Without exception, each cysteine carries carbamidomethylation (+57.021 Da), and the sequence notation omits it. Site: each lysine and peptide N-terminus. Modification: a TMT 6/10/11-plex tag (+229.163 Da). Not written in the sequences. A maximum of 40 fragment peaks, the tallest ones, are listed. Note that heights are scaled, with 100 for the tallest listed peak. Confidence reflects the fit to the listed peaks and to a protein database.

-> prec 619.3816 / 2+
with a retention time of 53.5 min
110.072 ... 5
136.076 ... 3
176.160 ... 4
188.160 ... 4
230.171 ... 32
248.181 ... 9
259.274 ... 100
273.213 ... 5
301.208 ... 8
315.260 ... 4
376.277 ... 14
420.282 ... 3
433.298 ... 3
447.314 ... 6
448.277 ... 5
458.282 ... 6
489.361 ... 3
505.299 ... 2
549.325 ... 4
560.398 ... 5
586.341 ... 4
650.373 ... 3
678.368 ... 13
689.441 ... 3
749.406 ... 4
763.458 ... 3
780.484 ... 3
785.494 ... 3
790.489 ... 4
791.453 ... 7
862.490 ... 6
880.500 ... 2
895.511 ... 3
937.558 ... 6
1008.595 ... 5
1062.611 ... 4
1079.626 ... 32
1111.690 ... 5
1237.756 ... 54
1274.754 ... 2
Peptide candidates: {"AFTELAK": "firm"}
Chemical formula: C52[13C]8H98N10[15N]2O15 | Theoretical neutral mass: 1236.7484 Da | Matched intensity: 46% | Bond coverage: 6 of 6 | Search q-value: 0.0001 | Precursor neutral mass: 1236.749 Da | Residues whose order the peaks leave open: none
Assigned peaks: 230.171 (whole tag), 273.213 (a1), 301.208 (b1), 376.277 (y1), 420.282 (a2), 447.314 (y2), 448.277 (b2), 549.325 (b3), 560.398 (y3), 650.373 (a4), 678.368 (b4), 689.441 (y4), 763.458 (a5), 790.489 (y5), 791.453 (b5), 862.490 (b6), 937.558 (y6), 1237.756 (prec)

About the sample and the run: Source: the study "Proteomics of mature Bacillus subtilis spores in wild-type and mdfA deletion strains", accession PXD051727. Sample species: Bacillus subtilis PY79. The sample: strain: PY79; material: mature spores; extract: high pH reversed-phase peptide fraction; fraction: 5. Peptides were generated by digestion with trypsin. For these measurements the instrument was Orbitrap Fusion.